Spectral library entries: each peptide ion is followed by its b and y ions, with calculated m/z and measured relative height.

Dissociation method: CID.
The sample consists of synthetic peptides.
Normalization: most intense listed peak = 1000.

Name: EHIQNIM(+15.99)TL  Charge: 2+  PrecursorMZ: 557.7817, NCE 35
'233.1496': 478 y2, '267.1088': 43 b2, '380.1850': 565 y3, '441.7105': 174 b7^2+, '492.2344': 957 b8^2+, '493.2690': 87 y4,
'508.2514': 217 b4, '607.3120': 174 y5, '622.2944': 174 b5, '735.3784': 696 b6, '882.4138': 1000 b7, '983.4615': 87 b8

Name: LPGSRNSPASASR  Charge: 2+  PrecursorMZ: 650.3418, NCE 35
'420.2201': 250 y4, '511.2987': 375 b5, '516.7627': 375 y10^2+, '545.2734': 1000 y11^2+, '588.3100': 750 y6, '593.7998': 500 y12^2+,
'625.3416': 250 b6, '675.3420': 625 y7, '712.3737': 250 b7, '789.3849': 875 y8, '880.4636': 250 b9, '967.4955': 125 b10,
'1038.5327': 375 b11, '1125.5647': 375 b12

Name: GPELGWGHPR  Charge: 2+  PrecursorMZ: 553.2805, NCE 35
'175.1190': 40 y1, '272.1717': 460 y2, '284.1241': 260 b3, '355.1801': 20 y6^2+, '397.2082': 100 b4, '409.2306': 180 y3,
'411.7221': 50 y7^2+, '454.2296': 80 b5, '466.2521': 510 y4, '476.2434': 50 y8^2+, '524.7698': 70 y9^2+, '640.3090': 130 b6,
'652.3314': 370 y5, '697.3304': 60 b7, '709.3528': 1000 y6, '822.4370': 320 y7, '834.3893': 530 b8, '931.4421': 30 b9,
'951.4796': 80 y8

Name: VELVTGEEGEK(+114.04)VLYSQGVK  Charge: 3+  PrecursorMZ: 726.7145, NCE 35
'229.1183': 160 b2, '303.2027': 10 y3, '342.2024': 200 b3, '397.7240': 10 y7^2+, '431.2613': 10 y4, '441.2708': 140 b4,
'447.2582': 10 y8^2+, '518.2933': 130 y5, '542.3184': 60 b5, '568.3271': 50 y9^2+, '599.3399': 20 b6, '632.8484': 20 y10^2+,
'643.3171': 70 b11^2+, '661.3591': 90 y11^2+, '681.3566': 330 y6, '692.8514': 80 b12^2+, '749.3934': 30 b13^2+, '790.4017': 40 y13^2+,
'794.4407': 230 y7, '818.9125': 570 y14^2+, '830.9250': 20 b14^2+, '857.4251': 40 b8, '869.4363': 760 y15^2+, '874.4411': 20 b15^2+,
'893.5091': 100 y8, '918.9705': 560 y16^2+, '938.4703': 20 b16^2+, '966.9811': 230 b17^2+, '975.5126': 1000 y17^2+, '1016.5153': 110 b18^2+,
'1040.0338': 60 y18^2+, '1043.4891': 50 b10, '1384.6954': 10 b12

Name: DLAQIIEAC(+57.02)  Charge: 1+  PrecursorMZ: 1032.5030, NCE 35
'428.2140': 40 b4, '492.2122': 30 y4, '541.2980': 160 b5, '605.2963': 40 y5, '654.3821': 280 b6, '733.3549': 30 y6,
'783.4247': 410 b7, '804.3920': 30 y7, '854.4618': 1000 b8

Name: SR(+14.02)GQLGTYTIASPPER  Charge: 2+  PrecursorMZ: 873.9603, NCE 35
'258.1561': 30 b2, '304.1616': 20 y2, '315.1775': 40 b3, '401.2143': 60 y3, '439.2299': 50 b8^2+, '443.2361': 50 b4,
'489.7538': 10 b9^2+, '498.2671': 600 y4, '546.2958': 10 b10^2+, '556.3202': 30 b5, '567.7931': 80 y10^2+, '581.8144': 40 b11^2+,
'585.2991': 290 y5, '596.3038': 10 y11^2+, '613.3416': 50 b6, '625.3304': 60 b12^2+, '652.8459': 30 y12^2+, '656.3362': 340 y6,
'673.8568': 30 b13^2+, '714.3893': 40 b7, '716.8752': 50 y13^2+, '722.3832': 170 b14^2+, '745.3859': 40 y14^2+, '769.4203': 300 y7,
'786.9045': 50 b15^2+, '830.4443': 130 y15^2+, '877.4526': 10 b8, '978.5003': 70 b9, '1033.5312': 230 y9, '1091.5844': 160 b10,
'1134.5790': 300 y10, '1162.6215': 350 b11, '1191.6005': 640 y11, '1249.6536': 1000 b12, '1304.6844': 260 y12, '1346.7063': 20 b13,
'1432.7430': 130 y13, '1443.7590': 10 b14, '1489.7645': 580 y14, '1572.8016': 490 b15

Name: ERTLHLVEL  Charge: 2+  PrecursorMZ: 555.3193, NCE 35
'261.1445': 50 y2, '305.6816': 40 y5^2+, '319.1745': 150 b5^2+, '360.2129': 40 y3, '362.2236': 80 y6^2+, '375.7165': 410 b6^2+,
'425.2507': 470 b7^2+, '473.2970': 30 y4, '489.7720': 1000 b8^2+, '500.2827': 60 b4, '610.3559': 30 y5, '637.3416': 220 b5,
'750.4257': 220 b6, '849.4941': 320 b7

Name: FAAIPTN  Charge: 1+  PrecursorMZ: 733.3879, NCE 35
'234.1084': 20 y2, '290.1499': 50 b3, '331.1612': 1000 y3, '403.2340': 70 b4, '444.2453': 40 y4, '500.2867': 10 b5,
'515.2824': 30 y5, '601.3344': 50 b6

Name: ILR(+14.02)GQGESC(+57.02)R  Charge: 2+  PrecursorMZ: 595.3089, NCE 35
'175.1190': 40 y1, '227.1754': 90 b2, '304.6265': 10 y5^2+, '335.1496': 40 y2, '384.7218': 30 b7^2+, '397.2922': 130 b3,
'422.1816': 690 y3, '428.2378': 10 b8^2+, '454.3136': 90 b4, '482.2249': 80 y8^2+, '508.2531': 60 b9^2+, '538.7669': 40 y9^2+,
'551.2242': 40 y4, '582.3722': 110 b5, '608.2457': 170 y5, '639.3937': 90 b6, '736.3043': 100 y6, '768.4363': 1000 b7,
'793.3257': 870 y7, '855.4683': 190 b8, '1015.4990': 150 b9

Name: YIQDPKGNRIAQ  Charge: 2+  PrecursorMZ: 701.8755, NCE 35
'277.1547': 60 b2, '393.7327': 10 y7^2+, '405.2133': 50 b3, '442.2591': 160 y8^2+, '487.2987': 20 y4, '499.7725': 10 y9^2+,
'520.2402': 250 b4, '536.7803': 60 b9^2+, '563.8018': 110 y10^2+, '593.3224': 50 b10^2+, '601.3416': 30 y5, '617.2930': 20 b5,
'620.3439': 130 y11^2+, '628.8409': 210 b11^2+, '658.3631': 160 y6, '745.3879': 20 b6, '786.4581': 20 y7, '883.5108': 1000 y8,
'998.5378': 120 y9, '1072.5535': 10 b9, '1126.5963': 60 y10, '1239.6804': 10 y11, '1256.6746': 60 b11

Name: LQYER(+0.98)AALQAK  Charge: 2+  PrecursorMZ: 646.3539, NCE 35
'218.1499': 80 y2, '242.1499': 300 b2, '346.2085': 210 y3, '405.2133': 110 b3, '459.2926': 300 y4, '525.7825': 220 y9^2+,
'530.3297': 260 y5, '534.2559': 130 b4, '589.8118': 60 y10^2+, '601.3668': 360 y6, '691.3409': 60 b5, '758.4519': 200 y7,
'762.3781': 70 b6, '833.4152': 100 b7, '887.4945': 250 y8, '946.4993': 150 b8, '1050.5579': 1000 y9, '1074.5579': 160 b9,
'1145.5950': 130 b10

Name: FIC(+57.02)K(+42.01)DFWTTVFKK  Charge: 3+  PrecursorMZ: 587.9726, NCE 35
'261.1598': 60 b2, '362.2236': 10 y6^2+, '421.1904': 30 b3, '422.2762': 40 y3, '455.2633': 20 y7^2+, '520.2390': 20 b7^2+,
'521.3446': 30 y4, '528.7975': 70 y8^2+, '570.7628': 70 b8^2+, '622.3923': 40 y5, '671.3637': 100 y10^2+, '706.3229': 40 b5,
'723.4399': 70 y6, '744.3550': 10 b11^2+, '751.3790': 1000 y11^2+, '808.4025': 130 b12^2+, '853.3913': 40 b6, '909.5193': 20 y7,
'1056.5876': 10 y8